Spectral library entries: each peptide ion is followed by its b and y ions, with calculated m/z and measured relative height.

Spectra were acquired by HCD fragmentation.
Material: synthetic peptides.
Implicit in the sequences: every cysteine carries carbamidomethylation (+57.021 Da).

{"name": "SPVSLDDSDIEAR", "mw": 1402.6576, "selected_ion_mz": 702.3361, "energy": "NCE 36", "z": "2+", "peak_mz": [175.119,185.092,246.156,284.160,371.193,375.199,488.283,603.310,690.342,805.369,920.396,1033.480,1120.512,1219.580], "int": [0.16,0.50,0.34,0.27,0.10,0.06,0.37,0.04,0.40,0.33,0.52,0.33,1.00,0.23], "ann": ["y(1)","b(2)","y(2)","b(3)","b(4)","y(3)","y(4)","y(5)","y(6)","y(7)","y(8)","y(9)","y(10)","y(11)"]}

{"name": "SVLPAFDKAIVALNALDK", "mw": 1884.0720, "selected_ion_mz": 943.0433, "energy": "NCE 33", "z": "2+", "peak_mz": [147.113,187.108,262.140,300.192,375.224,397.245,446.261,468.282,560.304,571.334,578.358,606.853,615.350,635.872,663.395,673.388,709.406,744.425,744.925,755.935,793.451,843.493,849.993,858.472,929.509,956.578,1027.615,1042.593,1141.662,1155.710,1212.699,1270.737,1325.783,1417.805,1488.842,1510.863,1585.895], "int": [0.12,0.47,0.19,0.13,0.11,0.04,0.10,0.02,0.13,0.03,0.02,0.03,0.02,0.02,0.01,0.10,0.07,0.22,0.06,0.03,1.00,0.25,0.27,0.02,0.08,0.20,0.27,0.06,0.05,0.15,0.06,0.15,0.03,0.08,0.07,0.02,0.34], "ann": ["y(1)","b(2)","y(2)","b(3)","y(3)","b(4)","y(4)","b(5)","y(5)","b(11)++","y(11)++","b(12)++","b(6)","y(12)++","b(13)++","y(6)","y(13)++","y(7)","y(14)++","b(15)++","y(15)++","y(8)","y(16)++","b(8)","b(9)","y(9)","y(10)","b(10)","b(11)","y(11)","b(12)","y(12)","b(13)","y(13)","y(14)","b(15)","y(15)"]}

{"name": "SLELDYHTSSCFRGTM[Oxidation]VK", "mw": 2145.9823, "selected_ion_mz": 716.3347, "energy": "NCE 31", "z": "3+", "peak_mz": [147.113,201.123,246.181,330.166,551.263,558.277,594.779,645.302,713.832,795.364,852.877,858.399,909.419,951.411,973.940,1188.550,1289.598], "int": [0.23,1.00,0.04,0.59,0.11,0.13,0.19,0.52,0.59,0.50,0.75,0.06,0.50,0.09,0.75,0.14,0.14], "ann": ["y(1)","b(2)","y(2)","b(3)","y(9)++","b(5)","y(10)++","y(11)++","y(12)++","y(13)++","y(14)++","b(7)","y(15)++","b(16)++","y(16)++","y(10)","y(11)"]}

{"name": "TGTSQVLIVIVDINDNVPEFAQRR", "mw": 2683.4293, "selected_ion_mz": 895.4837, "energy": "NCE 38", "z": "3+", "peak_mz": [159.076,175.119,260.124,452.243,475.215,501.778,558.799,574.283,616.313,673.334,677.384,687.367,729.876,787.390,836.924,893.466,903.480,943.000,999.542,1002.548,1056.084,1105.618,1116.591,1231.618], "int": [0.40,0.59,0.24,0.23,0.10,0.07,0.96,0.10,0.09,0.07,0.20,0.10,1.00,0.11,0.21,0.20,0.30,0.40,0.26,0.06,0.36,0.18,0.18,0.05], "ann": ["b(2)","y(1)","b(3)","y(7)++","b(5)","y(8)++","y(9)++","b(6)","y(10)++","y(11)++","y(5)","b(7)","y(12)++","y(13)++","y(14)++","y(15)++","y(7)","y(16)++","y(17)++","y(8)","y(18)++","y(19)++","y(9)","y(10)"]}

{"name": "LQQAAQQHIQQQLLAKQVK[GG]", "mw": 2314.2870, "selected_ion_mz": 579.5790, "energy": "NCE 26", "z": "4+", "peak_mz": [242.150,261.156,344.211,360.224,370.208,400.753,441.246,453.233,457.295,488.283,509.775,512.283,573.804,616.378,625.690,637.834,649.369,685.720,687.415,692.055,701.863,705.925,734.742,758.405,800.499,814.947,850.466,902.513,905.459,913.583,938.032,973.550,1146.601], "int": [1.00,0.48,0.02,0.10,0.19,0.10,0.06,0.06,0.02,0.03,0.03,0.02,0.21,0.21,0.07,0.36,0.21,0.07,0.62,0.43,0.50,0.03,0.23,0.21,0.65,0.03,0.06,0.03,0.06,0.20,0.09,0.07,0.04], "ann": ["b(2)","y(1)","y(5)++","y(2)","b(3)","y(6)++","b(4)","b(8)++","y(7)++","y(3)","b(9)++","b(5)","b(10)++","y(4)","y(15)+++","b(11)++","y(16)+++","b(18)+++","y(5)","y(17)+++","b(12)++","y(11)++","y(18)+++","b(13)++","y(6)","b(14)++","b(15)++","y(14)++","b(8)","y(7)","y(15)++","y(16)++","b(10)"]}

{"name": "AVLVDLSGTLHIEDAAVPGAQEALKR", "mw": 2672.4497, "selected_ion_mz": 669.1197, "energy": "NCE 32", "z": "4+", "peak_mz": [171.113,175.119,284.197,303.214,383.265,408.240,436.751,487.335,498.292,534.812,616.378,659.357,688.367,726.062,744.436,764.405,797.427,815.473,835.122,852.955,872.495,969.548,988.532,1032.048,1068.616,1088.590,1534.811], "int": [0.35,0.05,0.30,0.01,0.03,0.03,0.03,0.05,0.01,0.06,0.05,0.03,0.03,0.03,0.05,0.09,0.04,0.04,0.03,0.04,0.12,1.00,0.03,0.06,0.03,0.01,0.04], "ann": ["b(2)","y(1)","b(3)","y(2)","b(4)","y(7)++","y(8)++","y(4)","b(5)","y(10)++","y(5)","y(19)+++","y(20)+++","y(21)+++","y(6)","y(22)+++","y(23)+++","y(7)","y(24)+++","y(16)++","y(8)","y(9)","y(19)++","y(20)++","y(10)","y(21)++","b(15)"]}

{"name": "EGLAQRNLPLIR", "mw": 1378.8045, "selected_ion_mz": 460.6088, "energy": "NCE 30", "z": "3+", "peak_mz": [175.119,187.071,249.674,288.203,401.287,441.288,498.340,505.317,540.835,597.378,611.424,625.888,725.467,769.395], "int": [0.12,0.04,0.16,0.05,0.13,0.08,1.00,0.21,0.41,0.10,0.02,0.15,0.03,0.03], "ann": ["y(1)","b(2)","y(4)++","y(2)","y(3)","y(7)++","y(4)","y(8)++","y(9)++","y(10)++","y(5)","y(11)++","y(6)","b(7)"]}

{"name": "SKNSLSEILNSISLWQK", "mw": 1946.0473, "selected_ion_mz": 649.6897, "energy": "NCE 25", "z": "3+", "peak_mz": [147.113,216.134,275.171,373.688,387.729,417.209,430.230,431.245,461.251,486.772,488.267,530.293,543.793,544.809,574.335,587.309,601.351,617.325,643.851,661.367,687.367,746.368,774.451,859.452,861.483,900.978,972.536,975.526,1086.579,1088.610,1173.611,1201.694,1286.695,1486.811], "int": [0.15,0.06,0.12,0.07,0.03,0.02,0.14,0.02,0.22,0.11,0.08,0.12,0.06,0.06,0.22,0.16,0.02,0.06,0.02,1.00,0.06,0.39,0.33,0.80,0.47,0.03,0.19,0.68,0.05,0.14,0.08,0.03,0.02,0.02], "ann": ["y(1)","b(2)","y(2)","b(7)++","y(6)++","b(4)","b(8)++","y(7)++","y(3)","b(9)++","y(8)++","b(5)","b(10)++","y(9)++","y(4)","b(11)++","y(10)++","b(6)","b(12)++","y(5)","b(13)++","b(7)","y(6)","b(8)","y(7)","b(16)++","b(9)","y(8)","b(10)","y(9)","b(11)","y(10)","b(12)","b(14)"]}

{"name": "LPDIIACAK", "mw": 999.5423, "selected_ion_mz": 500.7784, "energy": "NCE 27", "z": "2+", "peak_mz": [211.144,326.171,378.181,439.255,444.236,449.218,562.302,675.386,790.413,887.466], "int": [0.05,0.09,0.03,0.04,1.00,0.10,0.16,0.11,0.25,0.15], "ann": ["b(2)","b(3)","y(3)","b(4)","y(8)++","y(4)","y(5)","y(6)","y(7)","y(8)"]}

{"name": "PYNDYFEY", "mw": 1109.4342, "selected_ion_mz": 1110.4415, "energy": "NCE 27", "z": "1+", "peak_mz": [261.123,375.166,458.192,490.193,621.255,653.257,800.325,850.325,929.368], "int": [0.19,0.38,0.04,1.00,0.01,0.40,0.19,0.01,0.17], "ann": ["b(2)","b(3)","y(3)","b(4)","y(4)","b(5)","b(6)","y(6)","b(7)"]}

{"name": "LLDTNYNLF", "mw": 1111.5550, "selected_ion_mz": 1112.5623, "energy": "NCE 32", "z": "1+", "peak_mz": [166.086,227.175,279.170,342.202,393.213,443.250,556.277,557.293,720.356,771.367,834.399,947.483], "int": [0.08,0.82,0.80,0.92,0.06,0.44,0.20,0.50,1.00,0.18,0.36,0.26], "ann": ["y(1)","b(2)","y(2)","b(3)","y(3)","b(4)","y(4)","b(5)","b(6)","y(6)","b(7)","b(8)"]}

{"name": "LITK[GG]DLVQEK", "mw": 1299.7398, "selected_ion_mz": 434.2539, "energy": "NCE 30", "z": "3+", "peak_mz": [147.113,202.611,227.175,276.155,328.223,343.198,404.214,487.269,503.282,537.793,594.335,616.366,685.388,731.393,798.472,973.531,1074.579], "int": [0.24,0.01,0.34,0.34,0.02,0.01,0.44,0.21,0.68,0.69,0.09,0.32,0.07,1.00,0.03,0.11,0.04], "ann": ["y(1)","y(3)++","b(2)","y(2)","b(3)","b(5)++","y(3)","y(7)++","y(4)","y(8)++","y(9)++","y(5)","b(5)","y(6)","b(6)","y(7)","y(8)"]}

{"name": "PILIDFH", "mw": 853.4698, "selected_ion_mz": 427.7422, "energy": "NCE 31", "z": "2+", "peak_mz": [156.077,211.144,303.145,324.228,418.172,531.256,644.340,757.424], "int": [1.00,0.36,0.46,0.09,0.37,0.20,0.35,0.10], "ann": ["y(1)","b(2)","y(2)","b(3)","y(3)","y(4)","y(5)","y(6)"]}

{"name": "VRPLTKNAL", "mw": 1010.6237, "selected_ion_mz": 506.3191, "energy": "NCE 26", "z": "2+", "peak_mz": [132.102,203.139,256.177,317.182,348.232,378.734,405.253,440.772,445.277,456.785,466.314,546.325,567.361,695.456,756.461,809.499,880.536], "int": [0.04,0.10,0.41,0.13,0.09,0.02,0.40,1.00,0.09,0.02,0.14,0.05,0.25,0.64,0.38,0.14,0.02], "ann": ["y(1)","y(2)","b(2)","y(3)","b(6)++","y(7)++","b(7)++","b(8)++","y(4)","y(8)++","b(4)","y(5)","b(5)","b(6)","y(7)","b(7)","b(8)"]}